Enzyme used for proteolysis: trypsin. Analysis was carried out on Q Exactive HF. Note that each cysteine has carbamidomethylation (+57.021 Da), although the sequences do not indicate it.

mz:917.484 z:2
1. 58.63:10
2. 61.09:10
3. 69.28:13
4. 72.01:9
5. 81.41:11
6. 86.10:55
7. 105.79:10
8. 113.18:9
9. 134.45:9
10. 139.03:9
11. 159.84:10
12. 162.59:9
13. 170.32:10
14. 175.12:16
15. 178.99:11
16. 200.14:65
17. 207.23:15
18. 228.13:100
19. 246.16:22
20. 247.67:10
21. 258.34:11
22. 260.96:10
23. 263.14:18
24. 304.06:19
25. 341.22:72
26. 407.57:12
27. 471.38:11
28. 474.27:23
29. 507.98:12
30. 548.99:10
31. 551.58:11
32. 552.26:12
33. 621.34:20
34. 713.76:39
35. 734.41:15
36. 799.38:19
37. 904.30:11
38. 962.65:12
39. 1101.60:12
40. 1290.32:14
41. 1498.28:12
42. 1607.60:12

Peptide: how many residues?
16 residues.

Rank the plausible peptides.
NLIDDEVLSTLFDLAR
Confidence: very high

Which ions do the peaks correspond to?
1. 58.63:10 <unknown>
2. 61.09:10 <unknown>
3. 69.28:13 <unknown>
4. 72.01:9 <unknown>
5. 81.41:11 <unknown>
6. 86.10:55 <immonium L/I>
7. 105.79:10 <unknown>
8. 113.18:9 <unknown>
9. 134.45:9 <unknown>
10. 139.03:9 <unknown>
11. 159.84:10 <unknown>
12. 162.59:9 <unknown>
13. 170.32:10 <unknown>
14. 175.12:16 <y1>
15. 178.99:11 <unknown>
16. 200.14:65 <a2>
17. 207.23:15 <unknown>
18. 228.13:100 <b2>
19. 246.16:22 <y2>
20. 247.67:10 <unknown>
21. 258.34:11 <unknown>
22. 260.96:10 <unknown>
23. 263.14:18 <unknown>
24. 304.06:19 <unknown>
25. 341.22:72 <b3>
26. 407.57:12 <unknown>
27. 471.38:11 <unknown>
28. 474.27:23 <y4>
29. 507.98:12 <unknown>
30. 548.99:10 <unknown>
31. 551.58:11 <unknown>
32. 552.26:12 <unknown>
33. 621.34:20 <y5>
34. 713.76:39 <unknown>
35. 734.41:15 <y6>
36. 799.38:19 <b7>
37. 904.30:11 <unknown>
38. 962.65:12 <unknown>
39. 1101.60:12 <unknown>
40. 1290.32:14 <unknown>
41. 1498.28:12 <unknown>
42. 1607.60:12 <unknown>

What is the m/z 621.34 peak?
m/z 621.34: y5, the last 5 residues (FDLAR), charge 1+.

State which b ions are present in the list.
b2, b3 and b7.

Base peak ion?
What appears at m/z 228.13 is b2, namely the first 2 residues (NL), charge 1+.